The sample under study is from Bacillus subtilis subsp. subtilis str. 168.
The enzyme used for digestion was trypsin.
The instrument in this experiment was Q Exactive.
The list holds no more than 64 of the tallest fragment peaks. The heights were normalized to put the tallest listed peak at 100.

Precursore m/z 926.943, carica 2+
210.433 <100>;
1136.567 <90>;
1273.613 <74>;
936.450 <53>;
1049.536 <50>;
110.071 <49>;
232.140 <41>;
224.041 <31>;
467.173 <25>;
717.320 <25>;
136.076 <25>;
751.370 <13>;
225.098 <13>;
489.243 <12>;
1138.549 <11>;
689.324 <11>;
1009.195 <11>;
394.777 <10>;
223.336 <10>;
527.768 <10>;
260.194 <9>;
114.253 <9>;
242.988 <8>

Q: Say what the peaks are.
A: 232.140 (y2) | 489.243 (y4) | 751.370 (y6) | 936.450 (y8) | 1049.536 (y9) | 1136.567 (y10) | 1273.613 (y11) | 467.173 (b4) | 717.320 (b6) | 689.324 (a6) | 225.098 (int(HS)) | 110.071 (immonium H) | 136.076 (immonium Y)

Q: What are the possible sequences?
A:
1) YSTDLHSLGQYVQEGR, 0.99